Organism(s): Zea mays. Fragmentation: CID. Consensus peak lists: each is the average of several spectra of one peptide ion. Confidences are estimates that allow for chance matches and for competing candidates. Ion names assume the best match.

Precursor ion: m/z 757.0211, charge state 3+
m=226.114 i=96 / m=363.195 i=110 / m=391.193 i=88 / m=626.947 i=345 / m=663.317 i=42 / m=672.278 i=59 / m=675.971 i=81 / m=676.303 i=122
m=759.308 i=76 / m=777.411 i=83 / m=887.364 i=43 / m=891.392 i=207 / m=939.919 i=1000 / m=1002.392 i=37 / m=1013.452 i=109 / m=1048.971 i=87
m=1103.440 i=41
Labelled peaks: 672.278 = y5, 759.308 = y6 +S, 887.364 = y7 +Q, 1002.392 = y8 +D, 1103.440 = y9 +T, 891.392 = y15^2, 939.919 = y16^2 +P, 1013.452 = y17^2 +F, 675.971 = y17^3, 1048.971 = y18^2 +A, 391.193 = b4, 226.114 = b3-H2O, 363.195 = a4, 663.317 = int. PPMSHL, 676.303 = y17^3 M+1
Putative IDs:
#1 ATAFPPMSHLLTDQSAC[+57.0215]EHR [90%]
PTMs: carbamidomethylation on C17
Molecular formula: C96H149N29O31S2
Theoretical neutral mass: 2268.0416 Da
Residues the ladder does not order: A1-T2, P6-L11, A16-R20